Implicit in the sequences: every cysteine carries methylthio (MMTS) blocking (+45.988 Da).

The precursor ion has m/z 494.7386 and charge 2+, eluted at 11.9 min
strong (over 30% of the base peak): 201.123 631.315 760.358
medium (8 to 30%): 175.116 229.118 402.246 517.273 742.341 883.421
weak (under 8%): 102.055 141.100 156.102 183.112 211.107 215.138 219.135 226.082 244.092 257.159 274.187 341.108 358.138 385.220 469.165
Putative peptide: DLENDQVR
Assignment confidence: confident, 99%
Alternative assignments: none in contention
PTMs: none
Elemental formula: C39H65N13O17
Theoretical neutral mass: 987.4621 Da
Precursor mass error: +0.5 ppm
Backbone bonds with an ion: 6 of 7
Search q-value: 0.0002
Residues the ladder does not order: D1-L2
Ion assignments:
102.06,E immonium
175.12,y1
201.12,a2
211.11,b2-H2O
226.08,int(EN-H2O)
229.12,b2
244.09,int(EN)
257.16,y2-NH3
274.19,y2
358.14,int(NDQ)
385.22,y3-NH3
402.25,y3
517.27,y4
631.32,y5
742.34,y6-H2O
760.36,y6

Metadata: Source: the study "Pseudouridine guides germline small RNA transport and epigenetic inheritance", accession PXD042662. The sample is from Arabidopsis thaliana. Sample details: extract: anti-GFP immunoprecipitation. Enzyme used for proteolysis: trypsin. Which instrument? Orbitrap Exploris 480.